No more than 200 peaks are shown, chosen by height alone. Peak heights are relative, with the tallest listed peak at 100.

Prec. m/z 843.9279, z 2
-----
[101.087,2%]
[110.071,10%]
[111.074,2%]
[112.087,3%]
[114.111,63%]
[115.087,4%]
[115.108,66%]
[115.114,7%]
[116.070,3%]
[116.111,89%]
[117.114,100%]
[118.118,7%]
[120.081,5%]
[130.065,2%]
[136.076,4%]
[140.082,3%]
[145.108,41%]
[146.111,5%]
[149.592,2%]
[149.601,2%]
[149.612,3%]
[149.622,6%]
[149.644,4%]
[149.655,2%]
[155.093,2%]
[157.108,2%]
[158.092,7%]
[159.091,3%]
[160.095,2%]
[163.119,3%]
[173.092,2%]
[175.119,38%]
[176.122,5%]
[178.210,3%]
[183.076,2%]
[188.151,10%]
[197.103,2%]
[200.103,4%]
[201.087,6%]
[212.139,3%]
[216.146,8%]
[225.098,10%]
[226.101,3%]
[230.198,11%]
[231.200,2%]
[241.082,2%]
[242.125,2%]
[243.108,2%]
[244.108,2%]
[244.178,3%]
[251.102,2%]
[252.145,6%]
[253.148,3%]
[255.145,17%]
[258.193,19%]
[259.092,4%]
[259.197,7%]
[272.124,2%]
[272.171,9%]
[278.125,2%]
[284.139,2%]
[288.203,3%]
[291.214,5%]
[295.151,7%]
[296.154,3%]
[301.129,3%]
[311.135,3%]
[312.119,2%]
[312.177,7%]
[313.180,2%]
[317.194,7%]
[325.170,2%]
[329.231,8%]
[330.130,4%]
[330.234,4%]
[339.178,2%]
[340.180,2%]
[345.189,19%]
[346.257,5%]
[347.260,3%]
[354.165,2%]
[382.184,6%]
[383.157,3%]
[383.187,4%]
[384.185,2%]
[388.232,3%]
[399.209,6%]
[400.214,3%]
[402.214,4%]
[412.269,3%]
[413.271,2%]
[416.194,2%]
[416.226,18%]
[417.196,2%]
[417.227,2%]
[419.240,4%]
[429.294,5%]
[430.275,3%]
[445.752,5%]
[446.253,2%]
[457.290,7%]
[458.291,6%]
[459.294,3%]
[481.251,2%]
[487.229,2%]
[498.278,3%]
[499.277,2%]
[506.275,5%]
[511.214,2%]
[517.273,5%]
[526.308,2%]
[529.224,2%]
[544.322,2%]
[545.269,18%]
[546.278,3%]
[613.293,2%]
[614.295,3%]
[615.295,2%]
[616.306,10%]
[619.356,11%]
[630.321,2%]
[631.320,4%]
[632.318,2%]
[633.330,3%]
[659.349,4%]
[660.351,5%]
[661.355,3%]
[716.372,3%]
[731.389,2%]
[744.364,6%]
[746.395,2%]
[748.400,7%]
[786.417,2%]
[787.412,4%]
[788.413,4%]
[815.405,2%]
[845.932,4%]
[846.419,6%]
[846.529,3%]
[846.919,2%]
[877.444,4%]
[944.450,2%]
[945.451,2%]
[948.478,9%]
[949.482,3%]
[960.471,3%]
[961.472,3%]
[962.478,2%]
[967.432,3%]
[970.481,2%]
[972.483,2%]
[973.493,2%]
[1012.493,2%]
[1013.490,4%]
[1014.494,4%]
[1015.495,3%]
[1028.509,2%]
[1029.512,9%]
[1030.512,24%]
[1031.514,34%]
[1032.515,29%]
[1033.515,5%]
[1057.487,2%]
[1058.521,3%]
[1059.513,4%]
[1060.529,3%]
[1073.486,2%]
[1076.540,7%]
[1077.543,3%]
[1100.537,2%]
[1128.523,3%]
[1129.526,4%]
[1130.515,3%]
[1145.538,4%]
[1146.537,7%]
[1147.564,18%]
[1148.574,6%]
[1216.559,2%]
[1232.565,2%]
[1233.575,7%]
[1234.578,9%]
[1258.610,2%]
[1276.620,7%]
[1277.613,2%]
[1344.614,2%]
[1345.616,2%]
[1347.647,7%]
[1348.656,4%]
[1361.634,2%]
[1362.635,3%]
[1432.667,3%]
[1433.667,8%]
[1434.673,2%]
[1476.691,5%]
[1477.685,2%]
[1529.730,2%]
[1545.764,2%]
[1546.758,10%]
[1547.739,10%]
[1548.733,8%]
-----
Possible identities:
1) [+144.1021]-LAQSN[+0.9840]GWGVMVSHR (fairly confident)
Modifications: an iTRAQ 4-plex tag on the N-terminus and deamidation on N5
Calculated mass: 1685.8430 Da
Precursor error: -1.0 ppm
Cleavages seen: 10 of 13
Order not fixed by the main ion series: W7-M10
Fragment assignments:
imm. H: 110.071
imm. H iso1: 111.074
imm. R-NH3: 112.087
tag reporter: 114.111
tag reporter: 115.108
tag reporter: 115.114
tag reporter: 116.111
tag reporter: 117.114
tag reporter iso1: 118.118
tag ion: 145.108
tag ion iso1: 146.111
y1-H2O: 157.108
y1-NH3: 158.092
imm. W: 159.091
y1: 175.119
y1 iso1: 176.122
a1: 230.198
a1 iso1: 231.200
b1: 258.193
b1 iso1: 259.197
y2-NH3: 295.151
y2-NH3 iso1: 296.154
int. GWG: 301.129
y2: 312.177
y2 iso1: 313.180
b2: 329.231
b2 iso1: 330.234
y3-NH3: 382.184
y3: 399.209
y3 iso1: 400.214
a3: 429.294
b3: 457.290
y4-NH3: 481.251
y4: 498.278
y4 iso1: 499.277
b4-H2O: 526.308
b4: 544.322
b5: 659.349
b6: 716.372
y9: 1028.509

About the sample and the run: Taxonomy: Mus musculus. Sample conditions: material: sperm; itraq mix: Cmtm4 knockout and wild type. Cleavage enzyme: trypsin. MS instrument: Q Exactive.